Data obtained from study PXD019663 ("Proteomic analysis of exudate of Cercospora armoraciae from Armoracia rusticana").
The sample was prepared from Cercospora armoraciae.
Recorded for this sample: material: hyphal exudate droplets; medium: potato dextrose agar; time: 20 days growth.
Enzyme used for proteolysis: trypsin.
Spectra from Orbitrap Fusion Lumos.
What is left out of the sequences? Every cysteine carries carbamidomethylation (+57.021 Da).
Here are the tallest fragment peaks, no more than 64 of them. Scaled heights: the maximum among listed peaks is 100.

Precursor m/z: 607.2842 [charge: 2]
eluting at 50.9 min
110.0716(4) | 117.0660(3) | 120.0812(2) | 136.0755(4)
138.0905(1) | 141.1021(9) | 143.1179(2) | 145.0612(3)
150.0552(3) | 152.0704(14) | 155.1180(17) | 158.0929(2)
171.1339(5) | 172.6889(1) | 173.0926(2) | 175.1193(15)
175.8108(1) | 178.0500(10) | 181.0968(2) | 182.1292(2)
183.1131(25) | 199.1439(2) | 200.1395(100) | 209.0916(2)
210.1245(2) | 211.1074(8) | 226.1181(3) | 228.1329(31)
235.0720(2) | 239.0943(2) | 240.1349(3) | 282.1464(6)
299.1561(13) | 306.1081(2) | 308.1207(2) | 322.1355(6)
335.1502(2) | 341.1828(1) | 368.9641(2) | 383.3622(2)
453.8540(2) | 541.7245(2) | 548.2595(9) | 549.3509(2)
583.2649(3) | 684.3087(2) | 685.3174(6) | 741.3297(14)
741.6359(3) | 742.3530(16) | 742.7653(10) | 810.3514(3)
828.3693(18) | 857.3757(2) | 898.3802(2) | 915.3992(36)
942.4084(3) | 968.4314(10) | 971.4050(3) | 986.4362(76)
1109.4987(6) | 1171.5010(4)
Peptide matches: {"NIASSGTCTFR": "firm, 99%"}
Calculated mass: 1212.5557 Da
Share of listed intensity explained: 61%
Backbone bonds with an ion: 7 of 10
Protein: Ecp2 effector protein-like domain-containing protein (CKM354_001213000, A0A9P3CZG7)
Residues: 85-95
Residues whose order the peaks leave open: N1-I2, C8-F10
Marked peaks:
* 117.0660 = SG-CO internal
* 120.0812 = immonium F
* 145.0612 = SG internal
* 158.0929 = y1-NH3+
* 175.1193 = y1+
* 200.1395 = a2+
* 210.1245 = b2-H2O+
* 211.1074 = b2-NH3+
* 228.1329 = b2+
* 282.1464 = b3-NH3+
* 583.2649 = y4+
* 684.3087 = y5+
* 741.3297 = y6+
* 810.3514 = y7-H2O+
* 828.3693 = y7+
* 898.3802 = y8-NH3+
* 915.3992 = y8+
* 968.4314 = y9-H2O+
* 986.4362 = y9+